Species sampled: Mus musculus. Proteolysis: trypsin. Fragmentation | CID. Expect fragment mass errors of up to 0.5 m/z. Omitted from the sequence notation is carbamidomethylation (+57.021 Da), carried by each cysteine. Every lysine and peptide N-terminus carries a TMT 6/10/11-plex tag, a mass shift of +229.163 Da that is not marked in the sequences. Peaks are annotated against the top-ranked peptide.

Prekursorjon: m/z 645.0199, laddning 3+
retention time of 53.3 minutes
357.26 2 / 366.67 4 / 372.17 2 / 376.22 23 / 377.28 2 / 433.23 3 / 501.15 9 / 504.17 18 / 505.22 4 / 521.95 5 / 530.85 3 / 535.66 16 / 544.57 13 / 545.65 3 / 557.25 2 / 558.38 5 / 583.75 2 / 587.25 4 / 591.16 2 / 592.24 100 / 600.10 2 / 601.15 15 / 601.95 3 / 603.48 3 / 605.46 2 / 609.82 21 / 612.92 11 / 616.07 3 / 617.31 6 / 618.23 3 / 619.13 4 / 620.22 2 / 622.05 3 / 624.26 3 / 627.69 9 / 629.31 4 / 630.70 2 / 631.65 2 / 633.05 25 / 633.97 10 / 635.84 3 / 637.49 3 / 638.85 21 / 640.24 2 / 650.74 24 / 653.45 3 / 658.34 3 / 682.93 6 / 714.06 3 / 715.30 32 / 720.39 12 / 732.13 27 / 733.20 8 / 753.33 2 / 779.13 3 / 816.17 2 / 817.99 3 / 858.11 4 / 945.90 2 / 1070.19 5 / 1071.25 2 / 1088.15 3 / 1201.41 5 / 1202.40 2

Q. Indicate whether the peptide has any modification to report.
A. Negative.

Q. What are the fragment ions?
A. 376.22: y1; 504.17: y2; 633.05: y3; 732.13: y4; 609.82: y9(2+); 372.17: b2; 501.15: b8(2+); 544.57: b9(2+); 1201.41: b10; 601.15: b10(2+); 650.74: b11(2+); 715.30: b12(2+); 535.66: b9-H2O(2+); 592.24: b10-H2O(2+); 638.85: prec-H2O(3+); 377.28: y1 isotope; 505.22: y2 isotope; 633.97: y3 isotope; 733.20: y4 isotope; 1202.40: b10 isotope

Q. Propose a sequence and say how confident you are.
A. AAPSCVDASIVEQK (very high, 99%)

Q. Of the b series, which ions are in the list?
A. b2, b8, b9, b10, b11 and b12.

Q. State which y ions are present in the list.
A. y1, y2, y3, y4 and y9.